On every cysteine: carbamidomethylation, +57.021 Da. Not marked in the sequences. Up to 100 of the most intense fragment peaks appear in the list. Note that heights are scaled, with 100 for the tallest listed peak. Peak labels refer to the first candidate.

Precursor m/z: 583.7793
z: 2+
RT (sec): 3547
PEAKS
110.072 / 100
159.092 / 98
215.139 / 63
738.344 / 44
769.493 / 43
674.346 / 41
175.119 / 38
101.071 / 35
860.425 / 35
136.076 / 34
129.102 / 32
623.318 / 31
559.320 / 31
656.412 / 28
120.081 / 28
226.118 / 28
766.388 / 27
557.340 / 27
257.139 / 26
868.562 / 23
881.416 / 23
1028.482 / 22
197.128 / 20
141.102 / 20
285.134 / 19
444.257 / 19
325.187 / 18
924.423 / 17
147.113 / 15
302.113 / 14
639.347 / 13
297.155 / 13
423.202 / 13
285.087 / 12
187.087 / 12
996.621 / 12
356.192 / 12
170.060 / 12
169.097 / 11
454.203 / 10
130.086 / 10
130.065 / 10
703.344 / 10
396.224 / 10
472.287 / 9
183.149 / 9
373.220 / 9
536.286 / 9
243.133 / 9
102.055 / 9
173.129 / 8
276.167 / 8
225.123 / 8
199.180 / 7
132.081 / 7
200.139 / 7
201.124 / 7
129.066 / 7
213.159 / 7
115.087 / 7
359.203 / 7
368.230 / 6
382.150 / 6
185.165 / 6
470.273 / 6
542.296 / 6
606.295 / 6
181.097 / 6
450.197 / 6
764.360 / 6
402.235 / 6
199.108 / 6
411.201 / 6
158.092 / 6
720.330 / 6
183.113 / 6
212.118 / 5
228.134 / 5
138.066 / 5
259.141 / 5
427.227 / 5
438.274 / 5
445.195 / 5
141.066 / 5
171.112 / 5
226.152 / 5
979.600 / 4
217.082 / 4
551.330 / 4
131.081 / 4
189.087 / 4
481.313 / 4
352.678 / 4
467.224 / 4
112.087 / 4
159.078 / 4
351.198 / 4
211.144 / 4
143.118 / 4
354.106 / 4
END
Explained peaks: 175.12 is y1, 276.17 is y2, 423.20 is y3, 536.29 is y4, 623.32 is y5, 738.34 is y6, 924.42 is y7, 243.13 is b2, 158.09 is y1-17, 259.14 is y2-17, 359.20 is y3-64, 472.29 is y4-64, 559.32 is y5-64, 606.30 is y5-17, 674.35 is y6-64, 720.33 is y6-18, 860.43 is y7-64, 454.20 is y7-17^2, 225.12 is b2-18, 411.20 is b3-18, 102.06 is a1, 215.14 is a2, 112.09 is imm. R-17, 159.09 is imm. W
Suggested sequence: ELWDSIM(+15.99)TR
Chance of being right: 0.99
Modifications: oxidation on M7
Calculated mass: 1165.5438 Da
Precursor mass error: +0.2 ppm
Cleavages seen: 7 of 8
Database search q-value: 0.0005
Protein match: Spliceosome associated factor 3, U4/U6 recycling protein (SART3, Q15020)
Position in protein: 494-502
Precursor neutral mass: 1165.544 Da
Order taken from the database: E1-L2
Likely also present: APQVLVLAPTR (2+, m/z 582.86): 169.10 is b2, 297.16 is b3, 373.22 is y3, 396.22 is b4, 444.26 is y4, 557.34 is y5, 656.41 is y6, 769.49 is y7, 868.56 is y8, 996.62 is y9

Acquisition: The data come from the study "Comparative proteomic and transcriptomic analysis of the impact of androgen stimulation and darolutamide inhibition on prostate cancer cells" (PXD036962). Taxon: Homo sapiens. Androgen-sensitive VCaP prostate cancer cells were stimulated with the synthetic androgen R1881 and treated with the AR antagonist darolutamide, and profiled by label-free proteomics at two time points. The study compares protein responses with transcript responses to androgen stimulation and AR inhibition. Recorded for this sample: strain: VCaP; material: prostate cancer cell line. Protease used: trypsin. Instrument used: Q Exactive Plus. Fragmentation used: HCD.